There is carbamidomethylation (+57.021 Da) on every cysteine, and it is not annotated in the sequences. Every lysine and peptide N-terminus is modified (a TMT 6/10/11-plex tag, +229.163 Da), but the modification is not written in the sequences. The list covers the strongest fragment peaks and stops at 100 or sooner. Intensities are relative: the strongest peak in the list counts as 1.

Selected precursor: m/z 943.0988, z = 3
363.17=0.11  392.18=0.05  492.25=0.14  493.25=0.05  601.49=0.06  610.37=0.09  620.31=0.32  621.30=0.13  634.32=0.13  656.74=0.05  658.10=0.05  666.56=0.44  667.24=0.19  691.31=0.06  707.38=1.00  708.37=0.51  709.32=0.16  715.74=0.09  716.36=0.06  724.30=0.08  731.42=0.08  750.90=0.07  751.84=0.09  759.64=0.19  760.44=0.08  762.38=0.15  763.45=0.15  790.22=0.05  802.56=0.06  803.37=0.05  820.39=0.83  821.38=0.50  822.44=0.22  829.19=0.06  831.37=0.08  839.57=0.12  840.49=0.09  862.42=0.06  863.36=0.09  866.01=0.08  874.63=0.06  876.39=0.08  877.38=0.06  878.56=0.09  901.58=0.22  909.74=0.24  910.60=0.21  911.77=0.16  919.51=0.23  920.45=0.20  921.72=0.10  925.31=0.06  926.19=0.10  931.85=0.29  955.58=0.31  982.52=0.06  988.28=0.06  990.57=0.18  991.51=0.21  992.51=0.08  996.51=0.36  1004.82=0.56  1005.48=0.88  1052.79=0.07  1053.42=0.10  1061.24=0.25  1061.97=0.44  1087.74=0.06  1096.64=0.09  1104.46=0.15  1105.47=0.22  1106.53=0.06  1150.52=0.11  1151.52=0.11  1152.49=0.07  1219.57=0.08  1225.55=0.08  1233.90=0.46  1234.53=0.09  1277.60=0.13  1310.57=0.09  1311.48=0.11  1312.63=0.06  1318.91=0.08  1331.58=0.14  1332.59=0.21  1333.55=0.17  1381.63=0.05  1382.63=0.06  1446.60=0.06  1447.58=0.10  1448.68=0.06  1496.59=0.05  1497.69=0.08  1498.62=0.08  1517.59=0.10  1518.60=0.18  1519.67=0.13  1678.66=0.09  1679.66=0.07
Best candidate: CMLQNNNNLDACCAVLSQESTR
Certainty: 0.99
PTMs: only the fixed ones | Bond coverage: 14 of 21 | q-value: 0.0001 | From protein: TGF-beta-activated kinase 1 and MAP3K7-binding protein 2 (TAB2, Q9NYJ8) | Neutral mass: 2826.275 Da | Order taken from the database: M2-L3, N8-L9, C13-V15, S20-R22
Matched peaks: 707.38 y6 | 820.39 y7 | 1004.82 b15++ | 708.37 y6 iso1 | 821.38 y7 iso1 | 666.56 b9++ | 620.31 y5 | 1061.24 b16++ | 901.58 y8-H2O | 759.64 b11++ | 990.57 y9 or b6 | 1104.46 b7 or b17++ | 762.38 b4 | 492.25 y4 | 1331.58 b9 | 621.30 y5 iso1 | 634.32 b3 | 839.57 b12++ | 363.17 y3 | 1150.52 y10 | 1517.59 b11 | 1310.57 y11 | 1219.57 y21++ | 876.39 b5 | 691.31 y12++ | 802.56 y7-H2O | 862.42 y15++ | 1446.60 b10 | 877.38 b5 iso1 | 1496.59 y13 | 1381.63 y12

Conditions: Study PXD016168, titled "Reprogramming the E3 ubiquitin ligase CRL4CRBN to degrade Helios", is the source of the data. This one is from Homo sapiens. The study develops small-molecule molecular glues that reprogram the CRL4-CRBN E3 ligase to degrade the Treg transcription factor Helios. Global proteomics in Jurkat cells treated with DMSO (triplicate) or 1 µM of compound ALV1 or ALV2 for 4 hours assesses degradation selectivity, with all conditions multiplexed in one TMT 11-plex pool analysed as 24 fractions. Experimental condition: run type: fraction series; strain: Jurkat; material: cells; health: T-cell acute lymphoblastic leukemia cell line; time: 4 hours; tmt channels: vehicle (DMSO) x3, ALV1 1 µM, ALV2 1 µM; fraction: 6. Cleaved with trypsin. The measurements used Orbitrap Fusion Lumos as the mass spectrometer and CID for fragmentation. Fragment masses are of low resolution, good to about 0.5 m/z.